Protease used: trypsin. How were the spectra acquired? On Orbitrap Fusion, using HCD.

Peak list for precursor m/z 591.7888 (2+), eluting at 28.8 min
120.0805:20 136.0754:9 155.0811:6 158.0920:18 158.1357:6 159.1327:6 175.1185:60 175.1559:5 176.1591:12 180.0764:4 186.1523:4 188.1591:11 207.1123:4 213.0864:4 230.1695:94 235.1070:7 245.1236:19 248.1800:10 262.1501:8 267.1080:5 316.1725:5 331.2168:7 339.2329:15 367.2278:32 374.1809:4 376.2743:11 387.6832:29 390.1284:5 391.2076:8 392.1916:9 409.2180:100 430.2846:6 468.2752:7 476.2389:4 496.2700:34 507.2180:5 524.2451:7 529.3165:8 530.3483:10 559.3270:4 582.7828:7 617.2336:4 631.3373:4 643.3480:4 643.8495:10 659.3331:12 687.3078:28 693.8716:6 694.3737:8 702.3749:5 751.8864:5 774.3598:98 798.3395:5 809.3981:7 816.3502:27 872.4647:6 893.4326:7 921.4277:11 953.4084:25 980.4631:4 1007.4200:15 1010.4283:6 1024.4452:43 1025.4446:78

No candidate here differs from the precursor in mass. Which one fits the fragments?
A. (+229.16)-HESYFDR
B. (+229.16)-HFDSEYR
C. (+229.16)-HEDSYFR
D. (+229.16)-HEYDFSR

D. The matched b and y ions number 6 for A, 3 for B, 5 for C and 12 for D.

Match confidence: firm
Assignments: 175.1185 [y1], 262.1501 [y2], 409.2180 [y3], 524.2451 [y4], 687.3078 [y5], 816.3502 [y6], 367.2278 [b1], 496.2700 [b2], 659.3331 [b3], 774.3598 [b4], 387.6832 [b4^2], 921.4277 [b5], 158.0920 [y1-17], 245.1236 [y2-17], 391.2076 [y3-18], 392.1916 [y3-17], 507.2180 [y4-17], 798.3395 [y6-18], 339.2329 [a1], 468.2752 [a2], 631.3373 [a3], 893.4326 [a5], 582.7828 [prec-18^2], 207.1123 [internal FS-28], 235.1070 [internal FS], 120.0805 [imm. F], 136.0754 [imm. Y], 230.1695 [whole tag]